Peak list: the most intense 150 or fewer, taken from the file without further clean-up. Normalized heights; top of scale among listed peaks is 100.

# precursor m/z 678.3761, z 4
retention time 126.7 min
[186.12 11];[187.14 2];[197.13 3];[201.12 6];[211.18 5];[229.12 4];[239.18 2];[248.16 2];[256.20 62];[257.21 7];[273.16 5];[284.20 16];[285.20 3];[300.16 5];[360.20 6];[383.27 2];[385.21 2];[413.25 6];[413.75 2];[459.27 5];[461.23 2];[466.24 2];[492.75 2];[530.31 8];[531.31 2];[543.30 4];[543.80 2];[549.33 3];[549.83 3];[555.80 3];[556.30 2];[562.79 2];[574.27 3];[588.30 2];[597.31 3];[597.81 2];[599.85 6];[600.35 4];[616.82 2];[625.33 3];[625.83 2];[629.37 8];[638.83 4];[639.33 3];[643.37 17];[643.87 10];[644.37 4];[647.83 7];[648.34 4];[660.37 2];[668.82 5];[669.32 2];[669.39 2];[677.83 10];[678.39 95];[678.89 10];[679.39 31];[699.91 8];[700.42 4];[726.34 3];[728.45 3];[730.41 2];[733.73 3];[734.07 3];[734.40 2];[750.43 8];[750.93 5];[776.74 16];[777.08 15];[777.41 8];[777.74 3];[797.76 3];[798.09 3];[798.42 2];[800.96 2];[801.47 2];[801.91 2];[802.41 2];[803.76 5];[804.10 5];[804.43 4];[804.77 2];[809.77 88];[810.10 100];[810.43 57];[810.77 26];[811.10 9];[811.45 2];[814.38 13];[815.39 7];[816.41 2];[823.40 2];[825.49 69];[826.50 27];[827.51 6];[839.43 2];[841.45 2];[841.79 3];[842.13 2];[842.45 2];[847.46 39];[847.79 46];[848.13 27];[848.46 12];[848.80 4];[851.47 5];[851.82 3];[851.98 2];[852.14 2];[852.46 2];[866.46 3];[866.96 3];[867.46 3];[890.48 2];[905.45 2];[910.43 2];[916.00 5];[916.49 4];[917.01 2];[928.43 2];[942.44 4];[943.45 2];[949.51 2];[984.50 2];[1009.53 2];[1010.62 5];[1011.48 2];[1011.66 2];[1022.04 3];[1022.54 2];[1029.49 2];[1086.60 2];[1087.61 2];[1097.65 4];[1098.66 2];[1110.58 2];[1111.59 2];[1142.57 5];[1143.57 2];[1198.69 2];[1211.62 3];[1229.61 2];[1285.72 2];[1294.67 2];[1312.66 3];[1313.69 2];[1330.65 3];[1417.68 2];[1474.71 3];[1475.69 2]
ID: [+57.0215]-LLVERPEDTTTLSTSGKPVVAVGQR
Chance of being right: 0.65
Annotation:
- 360.20: y3
- 459.27: y4
- 530.31: y5
- 629.37: y6
- 728.45: y7
- 825.49: y8
- 413.25: y8 2+
- 1010.62: y10
- 1097.65: y11
- 549.33: y11 2+
- 1198.69: y12
- 599.85: y12 2+
- 1285.72: y13
- 643.37: y13 2+
- 699.91: y14 2+
- 750.43: y15 2+
- 800.96: y16 2+
- 1022.04: y20 2+
- 733.73: y21 3+
- 776.74: y22 3+
- 809.77: y23 3+
- 847.46: y24 3+
- 284.20: b2
- 383.27: b3
- 1009.53: b8
- 1110.58: b9
- 555.80: b9 2+
- 1211.62: b10
- 1312.66: b11
- 597.31: b10-H2O 2+
- 1294.67: b11-H2O
- 647.83: b11-H2O 2+
- 256.20: a2
- 186.12: internal GK
- 197.13: internal PV
- 201.12: internal LS
- 229.12: internal VE
- 273.16: internal SGK
- 257.21: a2 iso1
- 285.20: b2 iso1
- 413.75: y8 2+ iso1
- 531.31: y5 iso1
- 556.30: b9 2+ iso1
- 597.81: b10-H2O 2+ iso1
- 600.35: y12 2+ iso1
- 643.87: y13 2+ iso1
- 644.37: y13 2+ iso2
- 648.34: b11-H2O 2+ iso1
- 734.07: y21 3+ iso1
- 734.40: y21 3+ iso2
- 750.93: y15 2+ iso1
- 777.08: y22 3+ iso1
- 777.41: y22 3+ iso2
- 777.74: y22 3+ iso3
- 810.10: y23 3+ iso1
- 810.43: y23 3+ iso2
- 810.77: y23 3+ iso3
- 826.50: y8 iso1
- 847.79: y24 3+ iso1
- 848.13: y24 3+ iso2
- 848.46: y24 3+ iso3
- 1022.54: y20 2+ iso1
- 1098.66: y11 iso1

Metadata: Sample details: organism: Synechococcus; treatment: cyanophage infection. Cleavage enzyme: trypsin. Instrument = Q Exactive; fragmentation = HCD.